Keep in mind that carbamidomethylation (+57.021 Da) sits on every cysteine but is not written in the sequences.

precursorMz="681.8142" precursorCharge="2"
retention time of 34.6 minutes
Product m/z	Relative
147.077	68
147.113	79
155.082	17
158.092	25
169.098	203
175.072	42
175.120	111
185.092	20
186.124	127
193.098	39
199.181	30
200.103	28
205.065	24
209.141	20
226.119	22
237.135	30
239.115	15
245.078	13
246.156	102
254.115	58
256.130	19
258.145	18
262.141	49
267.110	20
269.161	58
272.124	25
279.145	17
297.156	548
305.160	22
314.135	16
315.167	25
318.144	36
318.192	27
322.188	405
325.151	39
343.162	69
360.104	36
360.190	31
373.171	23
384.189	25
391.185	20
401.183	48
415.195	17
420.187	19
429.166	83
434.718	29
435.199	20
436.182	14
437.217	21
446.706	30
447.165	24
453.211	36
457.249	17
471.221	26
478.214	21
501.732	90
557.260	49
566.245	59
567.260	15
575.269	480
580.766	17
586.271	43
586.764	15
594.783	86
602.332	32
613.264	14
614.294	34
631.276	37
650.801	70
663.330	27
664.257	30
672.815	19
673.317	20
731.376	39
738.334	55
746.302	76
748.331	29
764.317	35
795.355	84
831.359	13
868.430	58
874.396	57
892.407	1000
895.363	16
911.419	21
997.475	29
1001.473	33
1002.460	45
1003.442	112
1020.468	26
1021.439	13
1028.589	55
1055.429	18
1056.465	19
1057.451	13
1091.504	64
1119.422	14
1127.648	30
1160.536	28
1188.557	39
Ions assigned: y(1) +K at 147.113; y(2) +D at 262.141; y(3) +E at 391.185; y(4) +S at 478.214; y(5) +P at 575.269; y(6) +Y at 738.334; y(7) +G at 795.355; y(8) +P at 892.407; y(8)^2 at 446.706; y(9) +Q at 1020.468; y(10) +A at 1091.504; y(11) +P at 1188.557; y(11)^2 at 594.783; b(2) +SS at 175.072; b(3) +P at 272.124; b(4) +A at 343.162; b(5) +Q at 471.221; y(3)-H2O at 373.171; y(5)-H2O at 557.260; y(8)-H2O at 874.396; y(9)-H2O at 1002.460; y(9)-NH3 at 1003.442; y(9)-H2O^2 at 501.732; y(11)-NH3^2 at 586.271; b(3)-H2O at 254.115; b(4)-H2O at 325.151; b(5)-H2O at 453.211; a(2) at 147.077; a(4) at 315.167; p-H2O^2 at 672.815; int. PG at 155.082; int. PA at 169.098; int. SP at 185.092; int. AQ at 200.103; int. QP at 226.119; int. ED at 245.078; int. SPA at 256.130; int. PAQ at 297.156; int. PSE at 314.135; int. PGY at 318.144; int. SPAQ at 384.189; int. PSED at 429.166; int. PAQPGY at 614.294; int. PGYPSE at 631.276; p-H2O^2+i at 673.317
Peptide candidates:
1. SSPAQPGYPSEDK (99%)
Modified residues: none; Cleavages seen: 11 of 12; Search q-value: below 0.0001; Source protein: Mitochondrial genome maintenance exonuclease 1 (101746665, A0A8R1WLC6); Observed mass: 1361.614 Da
Likely also present: GM[Oxidation]YEHELQDAR (2+), giving y(1) at 175.120; b(2) at 205.065; y(2) at 246.156; y(5) at 602.332; y(6) at 731.376; y(7) at 868.430; y(8) at 997.475; y(9) at 1160.536

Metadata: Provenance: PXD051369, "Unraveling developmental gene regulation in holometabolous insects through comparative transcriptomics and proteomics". Organism(s): Bombyx mori. Recorded for this sample: material: whole animal; time: pupa, day 3 post-pupation; stage: pupa. For digestion, trypsin was used. Acquisition details: instrument Orbitrap Exploris 480, fragmentation HCD.